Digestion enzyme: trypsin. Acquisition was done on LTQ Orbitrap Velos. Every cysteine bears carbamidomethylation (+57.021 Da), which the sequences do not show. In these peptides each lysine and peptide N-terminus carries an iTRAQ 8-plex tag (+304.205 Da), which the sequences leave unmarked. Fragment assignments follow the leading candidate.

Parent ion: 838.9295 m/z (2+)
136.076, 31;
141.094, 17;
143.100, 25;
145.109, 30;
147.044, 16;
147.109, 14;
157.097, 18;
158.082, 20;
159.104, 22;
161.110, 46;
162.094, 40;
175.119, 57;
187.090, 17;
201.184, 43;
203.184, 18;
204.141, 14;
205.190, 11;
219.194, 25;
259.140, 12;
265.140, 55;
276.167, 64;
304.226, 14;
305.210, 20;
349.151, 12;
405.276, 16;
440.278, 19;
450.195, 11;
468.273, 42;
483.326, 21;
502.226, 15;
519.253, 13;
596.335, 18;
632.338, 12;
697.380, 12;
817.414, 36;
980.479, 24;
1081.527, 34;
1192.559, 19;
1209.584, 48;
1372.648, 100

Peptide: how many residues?
11 residues in total.

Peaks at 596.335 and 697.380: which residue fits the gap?
It works out to 101.045, which fits threonine (T) (residue mass 101.048).

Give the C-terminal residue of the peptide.
Arginine, symbol R.

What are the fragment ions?
y2 = 276.17, y1 = 175.12, y10 = 1209.58, b1 = 468.27, y7 = 817.41, y9 = 1081.53, imm. Y = 136.08, y8 = 980.48, tag ion = 305.21, a1 = 440.28, y10-NH3 = 1192.56, b2 = 596.34, y4-NH3 = 502.23, y4 = 519.25, YGQ internal = 349.15, y5 = 632.34, y2-NH3 = 259.14, b3 = 697.38, QTYG internal = 450.20

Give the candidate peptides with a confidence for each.
YQTYGQLNETR
Chance of being right: 99%

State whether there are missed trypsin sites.
The peptide contains none.

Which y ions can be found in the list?
y1, y2, y4, y5, y7, y8, y9 and y10.

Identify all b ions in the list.
b1, b2 and b3.

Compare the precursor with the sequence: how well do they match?
Referenced to the computed m/z of 838.9309, the error is -1.7 ppm.